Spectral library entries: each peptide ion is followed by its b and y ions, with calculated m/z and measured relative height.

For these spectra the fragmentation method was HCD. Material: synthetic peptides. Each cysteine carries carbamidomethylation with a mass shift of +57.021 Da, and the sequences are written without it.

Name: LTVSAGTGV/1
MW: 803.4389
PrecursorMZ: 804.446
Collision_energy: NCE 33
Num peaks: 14
175.108 24 y2+
215.139 48 b2+
276.155 50 y3+
314.207 16 b3+
333.177 37 y4+
401.239 43 b4+
404.214 67 y5+
472.277 27 b5+
491.246 100 y6+
529.298 24 b6+
590.314 31 y7+
630.346 35 b7+
687.367 13 b8+
691.362 13 y8+

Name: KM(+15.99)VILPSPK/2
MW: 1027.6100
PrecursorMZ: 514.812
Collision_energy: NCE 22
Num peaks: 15
147.113 3 y1+
244.166 40 y2+
276.138 19 b2+
331.198 3 y3+
375.206 9 b3+
428.250 24 y4+
450.765 22 y8++
488.290 11 b4+
541.334 19 y5+
601.374 18 b5+
654.419 23 y6+
753.487 48 y7+
785.459 30 b7+
882.512 4 b8+
900.522 100 y8+

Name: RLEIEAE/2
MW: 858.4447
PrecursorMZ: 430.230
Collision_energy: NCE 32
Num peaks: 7
148.060 67 y1+
219.098 26 y2+
270.192 4 b2+
399.235 37 b3+
512.319 32 b4+
641.362 100 b5+
712.399 20 b6+

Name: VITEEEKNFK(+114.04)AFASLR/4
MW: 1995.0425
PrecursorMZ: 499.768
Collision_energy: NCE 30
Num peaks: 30
175.119 14 y1+
213.160 40 b2+
288.203 7 y2+
297.174 5 y5++
375.235 49 y3+
443.250 2 b4+
446.272 96 y4+
453.761 8 y7++
472.240 1 b8++
518.607 1 y12+++
527.296 7 y8++
541.279 1 b13+++
545.774 1 b9++
570.290 3 b14+++
572.293 1 b5+
584.317 3 y9++
593.341 94 y5+
595.304 15 y14+++
632.999 3 y15+++
648.365 18 y10++
664.378 100 y6+
712.886 21 y11++
777.407 60 y12++
841.928 30 y13++
892.452 24 y14++
906.516 7 y7+
943.473 3 b8+
1053.584 6 y8+
1090.542 3 b9+
1167.627 7 y9+

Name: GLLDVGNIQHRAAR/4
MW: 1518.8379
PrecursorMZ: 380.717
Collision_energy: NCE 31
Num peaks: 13
171.113 10 b2+
175.119 10 y1+
305.680 4 y5++
317.193 3 y3+
341.525 2 y9+++
369.710 9 y6++
374.548 2 y10+++
426.252 7 y7++
483.273 11 y8++
511.784 100 y9++
561.318 56 y10++
602.333 1 b11++
618.831 43 y11++

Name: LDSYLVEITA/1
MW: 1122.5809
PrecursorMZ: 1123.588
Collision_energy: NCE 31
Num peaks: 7
191.103 5 y2+
229.118 37 b2+
316.150 29 b3+
479.214 100 b4+
592.298 54 b5+
691.366 24 b6+
820.409 20 b7+

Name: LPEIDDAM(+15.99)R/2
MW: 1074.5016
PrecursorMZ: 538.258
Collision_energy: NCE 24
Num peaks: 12
211.144 6 b2+
340.187 8 b3+
393.191 3 y3+
453.271 3 b4+
481.716 100 y8++
508.218 3 y4+
568.298 1 b5+
623.245 11 y5+
683.325 2 b6+
736.329 10 y6+
865.372 15 y7+
962.425 5 y8+

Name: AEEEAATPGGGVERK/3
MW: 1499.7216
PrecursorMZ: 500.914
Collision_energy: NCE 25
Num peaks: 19
201.087 41 b2+
303.214 2 y2+
330.130 10 b3+
400.225 41 y8++
432.257 1 y3+
450.749 19 y9++
459.172 4 b4+
486.267 23 y10++
521.786 38 y11++
530.209 2 b5+
586.307 37 y12++
601.246 2 b6+
645.368 2 y6+
650.828 100 y13++
702.389 3 y7+
715.350 5 y14++
799.442 24 y8+
900.490 3 y9+
971.527 1 y10+

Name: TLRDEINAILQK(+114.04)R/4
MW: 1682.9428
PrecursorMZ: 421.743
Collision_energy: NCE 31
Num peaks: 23
175.119 13 y1+
215.139 6 b2+
243.637 2 b4++
273.161 1 y3++
308.158 10 b5++
329.703 17 y4++
364.701 3 b6++
371.240 3 b3+
386.245 6 y5++
400.235 3 y9+++
417.257 27 y2+
421.722 19 b7++
457.241 9 b8++
478.785 2 y7++
486.267 14 b4+
545.315 67 y3+
615.310 98 b5+
658.399 100 y4+
728.394 27 b6+
771.484 20 y5+
842.437 14 b7+
913.474 18 b8+
1026.558 3 b9+